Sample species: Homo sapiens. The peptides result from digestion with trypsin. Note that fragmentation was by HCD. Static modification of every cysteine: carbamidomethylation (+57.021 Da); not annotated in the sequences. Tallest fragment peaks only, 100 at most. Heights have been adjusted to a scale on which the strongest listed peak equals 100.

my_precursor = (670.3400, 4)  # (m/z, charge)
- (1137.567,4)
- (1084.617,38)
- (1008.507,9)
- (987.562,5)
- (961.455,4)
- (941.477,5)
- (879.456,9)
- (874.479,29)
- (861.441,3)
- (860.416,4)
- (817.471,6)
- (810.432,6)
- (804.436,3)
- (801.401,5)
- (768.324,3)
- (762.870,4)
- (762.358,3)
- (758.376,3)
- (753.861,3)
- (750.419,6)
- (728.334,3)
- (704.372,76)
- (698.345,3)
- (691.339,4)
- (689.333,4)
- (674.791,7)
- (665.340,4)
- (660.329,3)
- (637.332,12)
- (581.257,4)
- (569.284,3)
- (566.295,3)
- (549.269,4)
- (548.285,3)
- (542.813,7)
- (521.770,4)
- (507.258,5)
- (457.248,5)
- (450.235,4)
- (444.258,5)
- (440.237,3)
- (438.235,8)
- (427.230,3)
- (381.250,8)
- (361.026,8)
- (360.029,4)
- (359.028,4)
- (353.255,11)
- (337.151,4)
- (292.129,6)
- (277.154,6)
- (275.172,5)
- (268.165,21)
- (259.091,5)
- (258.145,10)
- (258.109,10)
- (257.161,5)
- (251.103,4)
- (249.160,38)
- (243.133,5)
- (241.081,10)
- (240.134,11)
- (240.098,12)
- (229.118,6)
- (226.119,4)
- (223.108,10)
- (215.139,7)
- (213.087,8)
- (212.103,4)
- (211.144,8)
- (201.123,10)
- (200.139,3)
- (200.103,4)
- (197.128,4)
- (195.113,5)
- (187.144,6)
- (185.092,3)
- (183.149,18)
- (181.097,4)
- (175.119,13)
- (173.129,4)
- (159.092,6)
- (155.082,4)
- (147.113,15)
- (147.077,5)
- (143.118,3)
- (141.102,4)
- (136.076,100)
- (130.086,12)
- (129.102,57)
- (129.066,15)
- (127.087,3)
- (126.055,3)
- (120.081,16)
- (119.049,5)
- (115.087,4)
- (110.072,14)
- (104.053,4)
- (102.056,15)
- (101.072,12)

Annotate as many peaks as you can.
101.072 → imm Q
102.056 → imm E
110.072 → imm H
129.102 → y1-H2O
130.086 → y1-NH3
136.076 → imm Y
147.113 → y1
249.160 → a2
257.161 → y2-H2O
258.145 → y2-NH3
275.172 → y2
277.154 → b2
438.235 → y3
440.237 → y7^2
521.770 → b8^2
548.285 → y4-H2O
549.269 → y4-NH3
566.295 → y4
637.332 → y5
689.333 → y11-NH3^2
691.339 → b5
698.345 → b11-H2O^2
750.419 → y6
753.861 → y12-NH3^2
758.376 → y18^3
762.358 → y12^2
762.870 → b12-H2O^2
801.401 → y19^3
804.436 → b6
860.416 → y14-H2O^2
861.441 → y7-H2O
879.456 → y7
941.477 → b7
1008.507 → y8

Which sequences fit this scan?
YIEERLHTLEEEKEELAQYQK
Reliability: 0.99
Other possibilities: none

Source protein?
Structural maintenance of chromosomes protein 3 (SMC3, Q9UQE7), residues 195 to 215.

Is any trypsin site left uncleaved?
Number missed: 2, directly after R5 and K13.